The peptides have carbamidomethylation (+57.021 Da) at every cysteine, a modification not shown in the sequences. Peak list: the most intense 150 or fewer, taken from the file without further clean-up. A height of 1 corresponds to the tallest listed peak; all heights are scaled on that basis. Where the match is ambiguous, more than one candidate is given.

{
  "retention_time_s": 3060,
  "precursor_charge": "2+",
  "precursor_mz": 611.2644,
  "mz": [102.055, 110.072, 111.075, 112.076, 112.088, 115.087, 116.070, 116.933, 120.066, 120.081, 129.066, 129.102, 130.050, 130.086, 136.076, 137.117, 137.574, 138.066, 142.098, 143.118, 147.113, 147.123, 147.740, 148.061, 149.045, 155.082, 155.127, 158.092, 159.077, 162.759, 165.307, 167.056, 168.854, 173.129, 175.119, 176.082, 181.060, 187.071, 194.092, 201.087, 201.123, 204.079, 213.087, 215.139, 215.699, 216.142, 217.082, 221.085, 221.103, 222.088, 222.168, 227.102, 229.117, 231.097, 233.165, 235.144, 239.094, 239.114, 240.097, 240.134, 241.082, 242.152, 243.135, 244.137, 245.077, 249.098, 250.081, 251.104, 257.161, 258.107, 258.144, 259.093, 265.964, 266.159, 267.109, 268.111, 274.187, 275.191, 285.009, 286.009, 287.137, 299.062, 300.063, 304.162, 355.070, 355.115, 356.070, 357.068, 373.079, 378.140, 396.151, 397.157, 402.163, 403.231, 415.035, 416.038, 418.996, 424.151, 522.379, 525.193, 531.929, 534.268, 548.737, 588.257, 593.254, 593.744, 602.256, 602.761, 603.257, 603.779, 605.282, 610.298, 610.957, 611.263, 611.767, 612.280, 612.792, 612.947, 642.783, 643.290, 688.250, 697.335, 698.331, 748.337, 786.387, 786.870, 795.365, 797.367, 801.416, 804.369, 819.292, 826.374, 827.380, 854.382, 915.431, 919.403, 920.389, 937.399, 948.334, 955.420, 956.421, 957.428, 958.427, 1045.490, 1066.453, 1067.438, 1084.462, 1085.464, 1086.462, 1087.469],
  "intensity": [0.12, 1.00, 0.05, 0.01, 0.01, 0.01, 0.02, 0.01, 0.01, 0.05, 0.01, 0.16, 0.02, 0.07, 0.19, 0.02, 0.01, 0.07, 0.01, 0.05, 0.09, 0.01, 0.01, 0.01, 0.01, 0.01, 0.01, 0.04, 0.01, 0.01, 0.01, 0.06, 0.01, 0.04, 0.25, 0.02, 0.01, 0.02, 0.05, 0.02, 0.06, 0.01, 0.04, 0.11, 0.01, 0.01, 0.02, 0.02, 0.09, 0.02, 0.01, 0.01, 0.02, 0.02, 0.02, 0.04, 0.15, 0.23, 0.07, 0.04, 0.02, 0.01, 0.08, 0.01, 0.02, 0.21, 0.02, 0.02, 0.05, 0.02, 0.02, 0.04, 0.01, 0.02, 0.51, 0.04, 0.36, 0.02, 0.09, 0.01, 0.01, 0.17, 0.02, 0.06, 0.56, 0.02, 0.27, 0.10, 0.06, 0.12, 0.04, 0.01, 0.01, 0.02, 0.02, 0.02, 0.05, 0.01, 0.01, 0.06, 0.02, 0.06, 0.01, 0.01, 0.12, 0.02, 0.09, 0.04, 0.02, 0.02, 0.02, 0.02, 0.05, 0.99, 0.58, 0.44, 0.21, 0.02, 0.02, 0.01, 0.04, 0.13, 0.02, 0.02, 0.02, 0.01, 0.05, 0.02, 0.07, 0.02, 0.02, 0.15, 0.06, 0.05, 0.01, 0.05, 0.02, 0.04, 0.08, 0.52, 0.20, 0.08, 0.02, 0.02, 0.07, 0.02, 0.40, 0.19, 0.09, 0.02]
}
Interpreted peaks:
175.119  y(1)
274.187  y(2)
403.231  y(3)
534.268  y(4)
697.335  y(5)
826.374  y(6)
955.420  y(7)
1084.462  y(8)
267.109  b(2)
396.151  b(3)
525.193  b(4)
688.250  b(5)
819.292  b(6)
948.334  b(7)
158.092  y(1)-NH3
257.161  y(2)-NH3
937.399  y(7)-H2O
1066.453  y(8)-H2O
1067.438  y(8)-NH3
249.098  b(2)-H2O
378.140  b(3)-H2O
239.114  a(2)
602.256  p-H2O^2
611.263  p^2
201.123  internal EV-CO
229.117  internal EV
231.097  internal EQ[Deamidated]-CO
241.082  internal EQ[Deamidated]-H2O
259.093  internal EQ[Deamidated]
424.151  internal EYM
102.055  immonium E
110.072  immonium H
112.088  immonium R-NH3
136.076  immonium Y
111.075  immonium H M+1
268.111  b(2) M+1
275.191  y(2) M+1
397.157  b(3) M+1
602.761  p-H2O^2 M+1
603.257  p-H2O^2 M+2
611.767  p^2 M+1
827.380  y(6) M+1
956.421  y(7) M+1
957.428  y(7) M+2
958.427  y(7) M+3
1085.464  y(8) M+1
1086.462  y(8) M+2
1087.469  y(8) M+3
Ranking:
1. HEQ[Deamidated]EYMEVR: firm, 99%
Modifications: deamidation on Q3; Theoretical neutral mass: 1220.5132 Da; Error: +0.9 ppm; Matched intensity: 61%; Bonds covered: 8 of 8; Source protein: Transmembrane emp24 domain-containing protein 2 (TMED2, Q15363); Residues: 146-154; Species: Homo sapiens; Precursor neutral mass: 1220.514 Da

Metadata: Taxonomy: Homo sapiens. Recorded for this sample: material: prostate tissue, FFPE radical prostatectomy; method: Super-SILAC spike-in standard, Q Exactive; extract: whole cell protein extract, FASP digest, SAX fractionation. Digestion protease: trypsin. The data were collected using HCD fragmentation.